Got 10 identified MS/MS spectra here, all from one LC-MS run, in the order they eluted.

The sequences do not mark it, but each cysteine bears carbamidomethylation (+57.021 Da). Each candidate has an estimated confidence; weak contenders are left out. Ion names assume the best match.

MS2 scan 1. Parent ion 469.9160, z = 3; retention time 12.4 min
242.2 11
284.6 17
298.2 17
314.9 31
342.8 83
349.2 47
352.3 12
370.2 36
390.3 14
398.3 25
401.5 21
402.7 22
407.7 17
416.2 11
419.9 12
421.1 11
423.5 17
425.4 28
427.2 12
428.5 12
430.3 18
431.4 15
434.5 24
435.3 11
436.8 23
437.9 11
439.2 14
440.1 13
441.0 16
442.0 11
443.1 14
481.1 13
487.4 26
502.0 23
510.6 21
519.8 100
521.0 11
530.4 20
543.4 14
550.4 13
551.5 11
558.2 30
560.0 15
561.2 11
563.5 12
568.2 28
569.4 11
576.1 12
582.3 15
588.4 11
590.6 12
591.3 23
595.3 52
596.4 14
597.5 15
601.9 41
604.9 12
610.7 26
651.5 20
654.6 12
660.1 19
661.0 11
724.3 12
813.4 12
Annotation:
b2	242.2
y3	349.2
b3	370.2
y10^2	519.8
b10^2	530.4
b5	568.2
b5 iso1	569.4
y5	595.3
y5 iso1	596.4
b8	813.4
Proposed peptides: {"KIQPTSSAM[Oxidation]VSSR": "99%"}
Calculated monoisotopic mass: 1406.7188 Da | Intensity explained: 25% | Residues the ladder does not order: K1-I2, P4-T5, S6-A8, M9-V10, S11-R13

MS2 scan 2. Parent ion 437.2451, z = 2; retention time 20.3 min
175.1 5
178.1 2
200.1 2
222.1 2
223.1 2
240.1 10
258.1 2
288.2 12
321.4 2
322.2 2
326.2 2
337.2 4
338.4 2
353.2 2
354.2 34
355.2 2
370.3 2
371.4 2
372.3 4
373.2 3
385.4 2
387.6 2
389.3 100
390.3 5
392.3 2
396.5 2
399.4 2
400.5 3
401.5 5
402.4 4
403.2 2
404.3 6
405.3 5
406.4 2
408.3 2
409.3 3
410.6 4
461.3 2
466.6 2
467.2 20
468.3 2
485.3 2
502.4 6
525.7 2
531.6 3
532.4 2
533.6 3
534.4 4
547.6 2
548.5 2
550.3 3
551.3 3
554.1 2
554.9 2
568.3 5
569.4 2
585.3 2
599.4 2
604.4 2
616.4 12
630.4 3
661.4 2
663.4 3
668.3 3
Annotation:
y1	175.1
b2-H2O	240.1
y2	288.2
b3-H2O	354.2
y3	389.3
y3 iso1	390.3
b4-H2O	467.2
y4	502.4
b5-H2O	568.3
y5	616.4
Proposed peptides: {"EQNITIR": "99%"}
Calculated monoisotopic mass: 872.4716 Da | Intensity explained: 61% | Residues the ladder does not order: E1-Q2

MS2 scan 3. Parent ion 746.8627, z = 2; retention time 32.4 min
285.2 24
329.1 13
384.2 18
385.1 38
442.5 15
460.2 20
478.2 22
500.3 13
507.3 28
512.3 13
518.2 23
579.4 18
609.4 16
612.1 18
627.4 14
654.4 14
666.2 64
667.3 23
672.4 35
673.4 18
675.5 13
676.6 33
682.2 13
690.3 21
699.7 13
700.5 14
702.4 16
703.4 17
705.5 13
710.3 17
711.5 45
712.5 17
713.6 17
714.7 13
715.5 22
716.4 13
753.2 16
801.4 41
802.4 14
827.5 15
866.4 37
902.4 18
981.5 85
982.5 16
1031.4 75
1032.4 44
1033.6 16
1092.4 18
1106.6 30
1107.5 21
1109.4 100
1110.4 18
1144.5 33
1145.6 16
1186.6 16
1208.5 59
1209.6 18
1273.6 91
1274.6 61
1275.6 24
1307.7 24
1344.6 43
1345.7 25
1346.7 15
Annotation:
b3	285.2
b4	384.2
y4-H2O	460.2
y4	478.2
b5	512.3
y5	579.4
b6-H2O	609.4
b6	627.4
y12^2	654.4
y6	666.2
y6 iso1	667.3
y7	753.2
b8	827.5
y8	866.4
y9	981.5
y9 iso1	982.5
y10-NH3	1092.4
y10	1109.4
y10 iso1	1110.4
y11	1208.5
y11 iso1	1209.6
y12	1307.7
Proposed peptides: {"GQVVQDISSTSDEK": "99%"}
Calculated monoisotopic mass: 1491.7053 Da | Intensity explained: 38% | Residues the ladder does not order: G1-Q2, S11-K14

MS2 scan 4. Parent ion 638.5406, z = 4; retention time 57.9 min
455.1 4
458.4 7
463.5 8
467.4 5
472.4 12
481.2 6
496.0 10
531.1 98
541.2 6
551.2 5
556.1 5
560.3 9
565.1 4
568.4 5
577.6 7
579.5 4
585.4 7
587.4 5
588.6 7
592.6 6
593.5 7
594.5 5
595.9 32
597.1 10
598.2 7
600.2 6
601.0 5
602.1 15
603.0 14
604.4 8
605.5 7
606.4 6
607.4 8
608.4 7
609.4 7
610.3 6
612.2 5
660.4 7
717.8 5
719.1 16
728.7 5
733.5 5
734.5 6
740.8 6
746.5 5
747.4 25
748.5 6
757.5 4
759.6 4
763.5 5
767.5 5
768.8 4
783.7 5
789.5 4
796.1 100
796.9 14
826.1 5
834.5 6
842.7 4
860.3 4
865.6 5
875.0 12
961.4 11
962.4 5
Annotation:
y9^2	496.0
y15^3	531.1
y10^2	560.3
y11^2	595.9
y13^2	719.1
y14^2	747.4
y15^2	796.1
b8	860.3
y17^2	875.0
b9	961.4
b9 iso1	962.4
Proposed peptides: {"WKDNDGSGTPGFVAESTGHQMSSR": "99%"}
Calculated monoisotopic mass: 2550.1194 Da | Intensity explained: 49% | Residues the ladder does not order: W1-S7, F12-V13, S16-R24

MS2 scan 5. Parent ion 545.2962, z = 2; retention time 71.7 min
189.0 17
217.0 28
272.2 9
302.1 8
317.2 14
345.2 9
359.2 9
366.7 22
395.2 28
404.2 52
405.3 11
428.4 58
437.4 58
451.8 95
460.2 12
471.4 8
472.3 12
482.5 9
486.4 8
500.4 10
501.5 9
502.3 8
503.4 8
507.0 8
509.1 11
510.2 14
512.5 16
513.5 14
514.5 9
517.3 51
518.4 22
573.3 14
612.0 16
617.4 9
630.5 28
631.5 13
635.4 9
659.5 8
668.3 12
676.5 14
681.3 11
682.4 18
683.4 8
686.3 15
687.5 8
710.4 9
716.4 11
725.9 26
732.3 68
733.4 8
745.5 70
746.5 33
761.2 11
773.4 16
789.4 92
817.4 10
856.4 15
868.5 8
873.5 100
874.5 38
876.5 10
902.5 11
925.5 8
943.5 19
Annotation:
a2	189.0
b2	217.0
y3	317.2
b3	345.2
y4	404.2
y4 iso1	405.3
y8^2	437.4
b4	460.2
y5	517.3
y5 iso1	518.4
b5	573.3
y6	630.5
y6 iso1	631.5
b6-H2O	668.3
b6	686.3
b6 iso1	687.5
y7	745.5
y7 iso1	746.5
b7	773.4
y8-NH3	856.4
y8	873.5
y8 iso1	874.5
b9-H2O	925.5
b9	943.5
Proposed peptides: {"SEQDLLSGIK": "99%"}
Calculated monoisotopic mass: 1088.5714 Da | Intensity explained: 48% | Residues the ladder does not order: S1-E2, G8-I9

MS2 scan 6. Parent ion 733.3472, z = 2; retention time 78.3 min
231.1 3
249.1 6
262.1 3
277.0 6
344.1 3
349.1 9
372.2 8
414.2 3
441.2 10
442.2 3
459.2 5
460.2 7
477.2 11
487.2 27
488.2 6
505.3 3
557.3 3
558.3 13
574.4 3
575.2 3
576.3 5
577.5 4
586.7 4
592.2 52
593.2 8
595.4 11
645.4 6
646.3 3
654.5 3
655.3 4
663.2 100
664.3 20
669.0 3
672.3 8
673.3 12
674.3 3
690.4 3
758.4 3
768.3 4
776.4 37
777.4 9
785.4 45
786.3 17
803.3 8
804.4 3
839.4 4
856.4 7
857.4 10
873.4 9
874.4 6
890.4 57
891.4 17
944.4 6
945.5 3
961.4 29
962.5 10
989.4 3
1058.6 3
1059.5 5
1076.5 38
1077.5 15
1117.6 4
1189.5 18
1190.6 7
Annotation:
a2	249.1
b2	277.0
y5-H2O	558.3
y5	576.3
y11^2	595.4
y12^2	669.0
b6-H2O	672.3
b6-NH3	673.3
b6-NH3 iso1	674.3
b6	690.4
y7-H2O	758.4
y7	776.4
y7 iso1	777.4
b8-NH3	873.4
b8-NH3 iso1	874.4
b8	890.4
b8 iso1	891.4
y10-NH3	1058.6
y11	1189.5
y11 iso1	1190.6
Proposed peptides: {"EFNDALEALDSNK": "90%"}
Calculated monoisotopic mass: 1464.6733 Da | Intensity explained: 31% | Residues the ladder does not order: N3-L6, E7-A8, L9-K13

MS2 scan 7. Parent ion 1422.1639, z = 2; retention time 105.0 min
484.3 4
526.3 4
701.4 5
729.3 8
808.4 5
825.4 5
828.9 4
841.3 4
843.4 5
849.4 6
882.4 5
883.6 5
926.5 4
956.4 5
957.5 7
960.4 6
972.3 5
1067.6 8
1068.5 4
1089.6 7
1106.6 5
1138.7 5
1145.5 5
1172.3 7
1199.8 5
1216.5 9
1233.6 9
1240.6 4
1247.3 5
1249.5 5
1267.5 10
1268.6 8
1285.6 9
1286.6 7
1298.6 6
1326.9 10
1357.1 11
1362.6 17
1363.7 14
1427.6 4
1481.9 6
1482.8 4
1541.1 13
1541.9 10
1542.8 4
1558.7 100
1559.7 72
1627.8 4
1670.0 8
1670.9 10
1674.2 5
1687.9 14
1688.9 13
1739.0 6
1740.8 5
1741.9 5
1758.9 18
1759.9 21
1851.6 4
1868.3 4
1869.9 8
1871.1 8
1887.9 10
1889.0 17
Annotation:
b5-H2O	484.3
b8	729.3
b9-H2O	825.4
b9	843.4
b10	956.4
y8-NH3	960.4
b11-H2O	1067.6
b12-H2O	1138.7
y10-NH3	1216.5
y10	1233.6
b13-H2O	1267.5
b13	1285.6
b13 iso1	1286.6
y11	1362.6
y11 iso1	1363.7
b15	1481.9
b15 iso1	1482.8
y13	1558.7
y13 iso1	1559.7
y14-NH3	1670.9
y14	1687.9
y14 iso1	1688.9
b17	1739.0
y15-H2O	1740.8
y15	1758.9
y15 iso1	1759.9
y16-H2O	1869.9
y16-H2O iso1	1871.1
y16	1887.9
Proposed peptides: {"SDDLAGGLNIEAEPVEQQEENTKDEL": "90%"}
Calculated monoisotopic mass: 2842.2992 Da | Intensity explained: 66% | Residues the ladder does not order: S1-L8, P14-V15, Q18-L26

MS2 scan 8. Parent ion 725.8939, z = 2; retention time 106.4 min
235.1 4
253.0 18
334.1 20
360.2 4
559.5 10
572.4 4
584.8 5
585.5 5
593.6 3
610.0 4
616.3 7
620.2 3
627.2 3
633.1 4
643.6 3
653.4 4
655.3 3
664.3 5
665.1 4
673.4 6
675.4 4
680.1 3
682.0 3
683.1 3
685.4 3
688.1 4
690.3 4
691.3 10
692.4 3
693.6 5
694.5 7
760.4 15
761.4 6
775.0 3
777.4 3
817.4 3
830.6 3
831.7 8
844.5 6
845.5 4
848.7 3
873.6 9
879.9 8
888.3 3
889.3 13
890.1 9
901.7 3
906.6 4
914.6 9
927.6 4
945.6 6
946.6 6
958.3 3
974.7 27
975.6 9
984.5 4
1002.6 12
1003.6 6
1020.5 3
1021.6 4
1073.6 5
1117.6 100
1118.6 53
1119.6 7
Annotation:
b2	334.1
y10^2	559.5
y6-H2O	655.3
b5	691.3
b5 iso1	692.4
y7	760.4
y7 iso1	761.4
y8	873.6
y9-H2O	1002.6
y10	1117.6
y10 iso1	1118.6
Proposed peptides: {"WM[Oxidation]PFISSVQVLK": "99%"}
Calculated monoisotopic mass: 1449.7690 Da | Intensity explained: 46% | Residues the ladder does not order: W1-M2, P3-F4, S6-K12

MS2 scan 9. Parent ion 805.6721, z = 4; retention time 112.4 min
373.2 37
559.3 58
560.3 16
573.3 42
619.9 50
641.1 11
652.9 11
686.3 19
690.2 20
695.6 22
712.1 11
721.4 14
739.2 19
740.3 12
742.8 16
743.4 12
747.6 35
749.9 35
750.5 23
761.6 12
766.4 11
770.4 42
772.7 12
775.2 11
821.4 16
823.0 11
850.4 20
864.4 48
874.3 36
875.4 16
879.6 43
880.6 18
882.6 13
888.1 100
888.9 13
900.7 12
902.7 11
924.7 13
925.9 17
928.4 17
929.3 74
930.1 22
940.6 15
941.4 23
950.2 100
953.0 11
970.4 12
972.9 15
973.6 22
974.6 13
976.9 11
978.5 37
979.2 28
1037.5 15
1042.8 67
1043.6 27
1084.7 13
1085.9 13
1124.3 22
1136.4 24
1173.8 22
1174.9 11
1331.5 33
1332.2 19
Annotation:
y3	373.2
y4	559.3
y4 iso1	560.3
b17^3	619.9
b19^3	695.6
b20^3	749.9
b22^3	821.4
b23^3	864.4
y7	874.3
y7 iso1	875.4
b16^2	879.6
b24^3	888.1
b17^2	929.3
b9-H2O	940.6
b25^3	950.2
y8	973.6
y8 iso1	974.6
b18^2	978.5
b19^2	1042.8
b20^2	1124.3
y9	1136.4
b21^2	1173.8
b24^2	1331.5
Proposed peptides: {"IPVLVHNGKPVCESLNVVQYVDEAWPEK": "90%"}
Calculated monoisotopic mass: 3218.6434 Da | Intensity explained: 56% | Residues the ladder does not order: I1-N16, P26-K28

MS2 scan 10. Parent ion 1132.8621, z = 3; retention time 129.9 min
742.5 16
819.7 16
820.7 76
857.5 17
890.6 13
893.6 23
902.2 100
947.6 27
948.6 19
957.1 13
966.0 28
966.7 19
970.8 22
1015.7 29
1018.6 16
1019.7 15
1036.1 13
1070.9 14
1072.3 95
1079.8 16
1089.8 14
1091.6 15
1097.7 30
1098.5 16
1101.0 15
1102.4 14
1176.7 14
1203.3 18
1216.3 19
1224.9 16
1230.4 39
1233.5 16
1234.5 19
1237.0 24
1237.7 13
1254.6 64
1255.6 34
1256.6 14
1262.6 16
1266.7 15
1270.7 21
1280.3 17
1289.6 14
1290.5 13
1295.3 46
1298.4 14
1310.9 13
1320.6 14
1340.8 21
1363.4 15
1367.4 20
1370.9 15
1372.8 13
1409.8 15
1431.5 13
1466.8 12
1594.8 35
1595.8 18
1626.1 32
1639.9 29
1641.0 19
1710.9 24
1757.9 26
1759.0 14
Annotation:
y6	742.5
y15^2	820.7
y7	857.5
y16^2	902.2
b18-H2O^2	947.6
y17^2	966.0
y8	970.8
y18^2	1015.7
y19^2	1072.3
y22^2	1230.4
y11-H2O	1237.7
b12	1254.6
b24^2 or y23-H2O^2	1270.7
b14	1466.8
b15	1594.8
b15 iso1	1595.8
b30^2	1626.1
y15	1639.9
y15 iso1	1641.0
b16	1757.9
b16 iso1	1759.0
Proposed peptides: {"DVDYSSGDVCGVLVQYPGTEGEVLDYGEFVK": "90%"}
Calculated monoisotopic mass: 3395.5391 Da | Intensity explained: 49% | Residues the ladder does not order: D1-V9, C10-V12, P17-V23, Y26-V30

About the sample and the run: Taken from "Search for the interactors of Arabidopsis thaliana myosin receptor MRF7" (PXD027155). Sampled organism(s): Arabidopsis thaliana. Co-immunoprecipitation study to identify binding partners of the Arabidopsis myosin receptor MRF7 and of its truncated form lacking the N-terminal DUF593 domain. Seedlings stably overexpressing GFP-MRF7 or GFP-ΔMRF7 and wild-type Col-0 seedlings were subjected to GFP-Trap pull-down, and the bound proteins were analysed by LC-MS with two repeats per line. Recorded for this sample: strain: Col-0; material: whole seedlings; genotype: overexpression of GFP-ΔMRF7 (lacking DUF593); treatment: GFP-Trap pull-down; time: 2 weeks; medium: half-strength MS agar; extract: GFP-Trap co-immunoprecipitate, in-gel trypsin digest. Protease: trypsin. Fragment spectra were generated by CID and measured on LTQ Orbitrap Velos. Fragment masses are of low resolution, good to about 0.5 m/z.